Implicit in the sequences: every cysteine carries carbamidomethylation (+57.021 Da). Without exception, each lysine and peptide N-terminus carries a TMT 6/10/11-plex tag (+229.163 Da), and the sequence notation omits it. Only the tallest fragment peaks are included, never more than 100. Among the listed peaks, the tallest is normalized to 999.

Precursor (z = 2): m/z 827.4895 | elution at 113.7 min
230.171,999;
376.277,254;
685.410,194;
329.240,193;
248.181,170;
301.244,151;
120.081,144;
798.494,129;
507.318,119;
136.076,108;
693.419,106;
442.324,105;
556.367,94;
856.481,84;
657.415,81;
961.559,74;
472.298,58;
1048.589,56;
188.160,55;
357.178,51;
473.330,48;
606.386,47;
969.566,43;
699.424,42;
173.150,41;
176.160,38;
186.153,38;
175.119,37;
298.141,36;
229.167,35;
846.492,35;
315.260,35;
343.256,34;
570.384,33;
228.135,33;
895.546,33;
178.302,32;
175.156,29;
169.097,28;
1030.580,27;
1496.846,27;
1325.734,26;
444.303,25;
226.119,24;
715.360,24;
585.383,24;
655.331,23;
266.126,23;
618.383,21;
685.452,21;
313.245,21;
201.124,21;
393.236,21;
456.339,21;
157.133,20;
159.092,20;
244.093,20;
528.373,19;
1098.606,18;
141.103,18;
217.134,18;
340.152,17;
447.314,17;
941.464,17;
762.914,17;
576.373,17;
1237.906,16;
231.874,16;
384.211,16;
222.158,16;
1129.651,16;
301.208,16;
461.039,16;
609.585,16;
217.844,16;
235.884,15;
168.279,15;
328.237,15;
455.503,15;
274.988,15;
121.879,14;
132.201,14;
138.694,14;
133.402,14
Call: VLNELYSVMK
How sure: 99%
Could also be: nothing close
PTMs: only the fixed ones
Calculated mass: 1652.9577 Da
Precursor mass error: +4.1 ppm
Share of listed intensity explained: 63%
Protein's organism: Mus musculus
Observed mass: 1652.964 Da
Order taken from the database: none
Peak assignments:
y1 376.277
y2 507.318
y3 606.386
y4 693.419
y5 856.481
y6 969.566
y7 1098.606
y9 1325.734
b1 329.240
b2 442.324
b3 556.367
b4 685.410
b5 798.494
b6 961.559
b7 1048.589
b7-H2O 1030.580
b8-H2O 1129.651
a1 301.244
a3 528.373
a4 657.415
internal LNE 357.178
imm Y 136.076
cleaved tag 230.171
Looks chimeric with: IEINFPAEYPFKPPK [z=3] - b2 472.298, y2 473.330, y3 570.384, b3 585.383, b4 699.424, b5 846.492

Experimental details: Organism: Mus musculus. Sample conditions: material: spinal cord, Triton X-100 insoluble fraction; extract: 0.5% Triton X-100 insoluble fraction. The digestion used trypsin. Instrument | Orbitrap Fusion Lumos.